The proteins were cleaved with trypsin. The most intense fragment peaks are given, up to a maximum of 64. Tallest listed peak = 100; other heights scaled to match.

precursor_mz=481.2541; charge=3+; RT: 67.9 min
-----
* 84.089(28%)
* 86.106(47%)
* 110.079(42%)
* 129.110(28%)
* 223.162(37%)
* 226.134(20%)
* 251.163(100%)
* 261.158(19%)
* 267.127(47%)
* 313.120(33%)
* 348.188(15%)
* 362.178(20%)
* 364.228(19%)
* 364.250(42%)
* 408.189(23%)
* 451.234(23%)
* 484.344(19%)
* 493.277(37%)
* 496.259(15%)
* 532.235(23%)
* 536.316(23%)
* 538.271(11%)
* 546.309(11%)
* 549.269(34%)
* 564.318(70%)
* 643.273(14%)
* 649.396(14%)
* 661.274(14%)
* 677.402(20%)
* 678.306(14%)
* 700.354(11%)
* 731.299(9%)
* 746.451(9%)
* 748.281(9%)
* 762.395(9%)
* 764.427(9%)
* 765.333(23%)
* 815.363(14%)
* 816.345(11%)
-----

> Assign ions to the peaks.
261.158 [y(2)], 348.188 [y(3)], 549.269 [y(5)], 678.306 [y(6)], 765.333 [y(7)], 364.228 [b(3)], 493.277 [b(4)], 564.318 [b(5)], 677.402 [b(6)], 764.427 [b(7)], 532.235 [y(5)-NH3], 661.274 [y(6)-NH3], 546.309 [b(5)-H2O], 536.316 [a(5)], 451.234 [HIEA internal]

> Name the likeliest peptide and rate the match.
LHIEALSENSSNK (prob. 99%)

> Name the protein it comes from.
Cupin (B0X64_02960, A0A2A6S4W4, Helicobacter pylori), residues 15 to 27 (other genes whose proteins hold it: 20).